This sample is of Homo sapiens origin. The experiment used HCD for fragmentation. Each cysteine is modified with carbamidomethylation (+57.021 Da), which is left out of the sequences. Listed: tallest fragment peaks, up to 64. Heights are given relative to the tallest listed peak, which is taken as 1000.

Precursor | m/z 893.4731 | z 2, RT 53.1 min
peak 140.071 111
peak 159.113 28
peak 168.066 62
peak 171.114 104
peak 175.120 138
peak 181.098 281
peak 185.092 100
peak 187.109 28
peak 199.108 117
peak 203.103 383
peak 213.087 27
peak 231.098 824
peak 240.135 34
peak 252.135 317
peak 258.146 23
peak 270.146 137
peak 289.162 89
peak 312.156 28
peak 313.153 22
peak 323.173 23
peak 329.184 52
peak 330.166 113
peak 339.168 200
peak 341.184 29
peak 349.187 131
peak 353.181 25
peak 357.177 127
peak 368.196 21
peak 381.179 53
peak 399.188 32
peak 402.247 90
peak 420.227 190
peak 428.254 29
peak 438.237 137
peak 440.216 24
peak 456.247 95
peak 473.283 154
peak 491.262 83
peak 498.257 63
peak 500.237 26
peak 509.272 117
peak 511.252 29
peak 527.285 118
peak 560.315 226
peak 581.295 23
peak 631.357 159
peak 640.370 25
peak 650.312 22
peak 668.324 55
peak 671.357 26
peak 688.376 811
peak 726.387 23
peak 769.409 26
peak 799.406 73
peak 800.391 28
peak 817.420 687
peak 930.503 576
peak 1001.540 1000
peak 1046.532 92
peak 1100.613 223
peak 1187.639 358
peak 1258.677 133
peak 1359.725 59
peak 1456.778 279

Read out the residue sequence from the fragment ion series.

At charge 2+, a precursor m/z of 893.4731 gives a neutral mass of 1784.932 Da.

y series, read from the C-terminus, starting from water plus a proton (19.018):
y1 175.120: +156.102 = R
y2 289.162: +114.042 = N
y3 402.247: +113.085 = L/I
y4 473.283: +71.036 = A
y5 560.315: +87.032 = S
y6 631.357: +71.042 = A
y7 688.376: +57.019 = G
y8 817.420: +129.044 = E
y9 930.503: +113.083 = L/I
y10 1001.540: +71.037 = A
y11 1100.613: +99.073 = V
y12 1187.639: +87.026 = S
y13 1258.677: +71.038 = A
y14 1359.725: +101.048 = T
y15 1456.778: +97.053 = P
From the final y ion to the full peptide (MH+): 329.16 = residues not identified by this step

We read the b series from the N-terminus, starting from a proton (1.007):
b2 231.098: +230.091 = a gap that fits E + T, or M + V (order open)
b3 330.166: +99.068 = V

These singly charged ions give only part of the sequence: <230.091>VPTASVALEGASALNR. Any L could be I.

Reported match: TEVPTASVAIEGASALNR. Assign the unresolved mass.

- TE: calculated 230.090, observed 230.091
Total: 1784.927 Da calculated, 1784.932 Da from the precursor.

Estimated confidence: confident, 99%
Assigned peaks: 1001.540 [y10], 231.098 [b2], 688.376 [y7], 817.420 [y8], 930.503 [y9], 203.103 [a2], 1187.639 [y12], 252.135 [int(PTA-H2O)], 181.098 [int(PT-H2O)], 1456.778 [y15], 560.315 [y5], 1100.613 [y11], 631.357 [y6], 473.283 [y4], 175.120 [y1], 270.146 [int(PTA)], 1258.677 [y13], 357.177 [int(PTAS)], 527.285 [int(PTASVA)], 199.108 [int(PT)], 330.166 [b3], 171.114 [int(VA)], 456.247 [int(PTASV)], 402.247 [y3], 289.162 [y2], 799.406 [y8-H2O], 1359.725 [y14], 668.324 [b7-H2O], 329.184 [int(ASVA)], 240.135 [int(ASV-H2O)], 187.109 [int(SV)], 159.113 [int(SV-CO)], 800.391 [y8-NH3], 312.156 [b3-H2O], 213.087 [b2-H2O], 581.295 [b6-H2O], 258.146 [int(ASV)]